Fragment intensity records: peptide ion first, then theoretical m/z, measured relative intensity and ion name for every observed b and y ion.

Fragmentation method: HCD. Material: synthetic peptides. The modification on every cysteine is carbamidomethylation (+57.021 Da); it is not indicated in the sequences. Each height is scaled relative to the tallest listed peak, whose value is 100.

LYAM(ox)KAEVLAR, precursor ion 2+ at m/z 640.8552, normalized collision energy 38
175.119 36 y1
246.156 8 y2
277.155 49 b2
348.192 23 b3
359.240 10 y3
393.745 12 y7²⁺
458.309 26 y4
467.263 11 y8²⁺
495.227 1 b4
502.781 9 y9²⁺
584.313 7 y10²⁺
587.351 41 y5
658.388 100 y6
786.483 62 y7
933.519 4 y8
1004.556 12 y9

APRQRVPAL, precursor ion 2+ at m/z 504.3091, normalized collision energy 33
132.102 59 y1
169.097 65 b2
203.139 18 y2
300.192 100 y3
305.183 100 b5²⁺
325.198 18 b3
354.717 29 b6²⁺
399.260 6 y4
420.264 18 y7²⁺
438.762 18 b8²⁺
453.257 6 b4
468.791 29 y8²⁺
555.361 12 y5
609.358 12 b5
683.420 53 y6

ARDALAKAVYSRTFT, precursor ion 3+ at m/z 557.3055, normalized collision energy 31
120.066 33 y1
267.134 4 y2
343.172 3 b3
363.716 8 b7²⁺
387.693 3 y6²⁺
399.235 71 b8²⁺
414.210 4 b4
437.227 2 y7²⁺
448.769 29 b9²⁺
472.745 1 y8²⁺
524.283 5 y4
527.294 31 b5
530.301 2 b10²⁺
536.793 10 y9²⁺
572.311 3 y10²⁺
598.331 89 b6
611.315 32 y5
664.372 2 y12²⁺
721.886 4 y13²⁺
726.426 31 b7
774.378 100 y6
775.926 11 b14²⁺
797.463 7 b8
873.446 55 y7
944.484 51 y8
1072.579 3 y9

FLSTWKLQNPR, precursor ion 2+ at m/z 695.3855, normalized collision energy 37
175.119 10 y1
261.160 42 b2
272.172 29 y2
348.192 8 b3
378.230 14 y6²⁺
386.215 17 y3
449.239 3 b4
471.269 10 y7²⁺
514.273 39 y4
521.793 5 y8²⁺
565.309 13 y9²⁺
621.851 6 y10²⁺
627.357 100 y5
755.452 89 y6
876.498 1 b7
941.532 57 y7
1042.579 27 y8
1129.611 73 y9
1242.695 3 y10

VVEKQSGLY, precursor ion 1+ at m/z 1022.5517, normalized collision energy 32
182.081 2 y1
199.144 41 b2
328.187 30 b3
439.219 3 y4
456.282 25 b4
584.340 100 b5
671.372 38 b6
695.372 56 y6
728.394 20 b7
824.415 27 y7
841.478 46 b8
923.483 6 y8

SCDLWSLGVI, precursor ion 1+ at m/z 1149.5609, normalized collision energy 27
363.097 59 b3
476.181 100 b4
662.260 69 b5
749.292 59 b6
862.376 30 b7
919.398 51 b8
1018.466 39 b9

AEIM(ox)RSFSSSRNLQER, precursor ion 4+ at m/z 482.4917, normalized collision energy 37
175.119 79 y1
201.087 71 b2
304.162 12 y2
432.220 29 y3
451.744 17 y7²⁺
489.587 29 y12³⁺
495.260 33 y8²⁺
538.599 33 y13³⁺
538.776 100 y9²⁺
545.304 29 y4
576.293 62 y14³⁺
612.310 38 y10²⁺
617.308 4 b5
619.307 25 y15³⁺
655.826 58 y11²⁺
659.347 38 y5
704.340 12 b6

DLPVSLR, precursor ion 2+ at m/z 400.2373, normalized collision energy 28
175.119 4 y1
229.118 6 b2
286.182 100 y5²⁺
288.203 1 y2
375.235 28 y3
474.303 21 y4
571.356 72 y5

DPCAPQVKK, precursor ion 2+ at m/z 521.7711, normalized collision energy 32
147.113 12 y1
213.087 7 b2
275.208 8 y2
373.118 16 b3
374.276 4 y3
415.731 9 y7²⁺
444.155 7 b4
464.258 100 y8²⁺
599.388 40 y5
669.266 2 b6
670.425 25 y6
768.334 3 b7
830.455 23 y7

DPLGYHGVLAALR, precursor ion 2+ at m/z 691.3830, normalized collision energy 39
175.119 51 y1
213.087 45 b2
288.203 7 y2
326.171 16 b3
359.240 11 y3
383.193 40 b4
418.759 68 y8²⁺
430.277 18 y4
500.290 4 y9²⁺
528.801 13 y10²⁺
543.361 27 y5
546.256 5 b5
585.343 8 y11²⁺
633.870 13 y12²⁺
642.430 17 y6
683.315 2 b6
699.451 100 y7
740.336 2 b7
836.510 54 y8
839.405 2 b8
999.573 13 y9
1023.526 1 b10
1056.595 45 y10
1169.679 12 y11

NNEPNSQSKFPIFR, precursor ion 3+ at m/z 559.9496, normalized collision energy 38
175.119 21 y1
229.093 30 b2
266.666 11 y4²⁺
322.187 12 y2
340.200 2 y5²⁺
358.136 10 b3
404.247 1 y6²⁺
435.271 9 y3
447.763 1 y7²⁺
511.793 1 y8²⁺
532.324 100 y4
555.309 12 y9²⁺
612.330 12 y10²⁺
660.857 29 y11²⁺
679.393 46 y5
807.488 14 y6
894.520 29 y7
1022.578 7 y8
1109.610 13 y9
1223.653 5 y10
1320.706 1 y11

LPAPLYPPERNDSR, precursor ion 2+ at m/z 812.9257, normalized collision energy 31
175.119 9 y1
211.144 13 b2
262.151 100 y2
282.181 6 b3
377.178 2 y3
379.234 5 b4
485.739 5 y8²⁺
491.221 2 y4
492.318 2 b5
647.322 5 y5
655.381 6 b6
672.339 28 y11²⁺
707.857 8 y12²⁺
725.870 1 b13²⁺
756.384 23 y13²⁺
776.365 1 y6
970.470 18 y8
978.529 2 b9
1133.533 2 y9
1246.617 2 y10
1343.670 3 y11
1363.700 68 b12
1414.707 2 y12
1450.733 3 b13

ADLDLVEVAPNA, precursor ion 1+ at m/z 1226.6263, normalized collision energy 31
204.098 8 y2
300.155 22 b3
301.151 95 y3
372.188 31 y4
415.182 83 b4
528.266 100 b5
627.335 72 b6
756.377 71 b7
855.446 29 b8